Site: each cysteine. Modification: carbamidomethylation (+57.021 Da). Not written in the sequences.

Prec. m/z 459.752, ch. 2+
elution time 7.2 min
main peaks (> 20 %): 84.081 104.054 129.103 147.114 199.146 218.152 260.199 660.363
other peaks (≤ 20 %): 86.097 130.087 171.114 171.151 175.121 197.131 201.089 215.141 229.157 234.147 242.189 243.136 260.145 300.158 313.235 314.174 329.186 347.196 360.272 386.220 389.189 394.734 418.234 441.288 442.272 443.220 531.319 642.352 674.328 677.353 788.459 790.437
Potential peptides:
- QLNSESIK | 98%
Monoisotopic mass: 917.4818 Da; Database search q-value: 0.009; Taxon: Saccharomyces cerevisiae; Observed mass: 917.489 Da; Residues whose order the peaks leave open: N3-S6
Annotation: 147.11 is y1+ | 260.20 is y2+ | 677.35 is y6+ | 790.44 is y7+ | 129.10 is y1-H2O+ | 130.09 is y1-NH3+ | 242.19 is y2-H2O+ | 84.08 is imm. K-NH3 | 86.10 is imm. L/I

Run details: Taxon: Saccharomyces cerevisiae. Conditions of this sample: method: nano C18 LC, Orbitrap Fusion DDA, label-free. enzyme=trypsin. MS2 fragmentation method: HCD.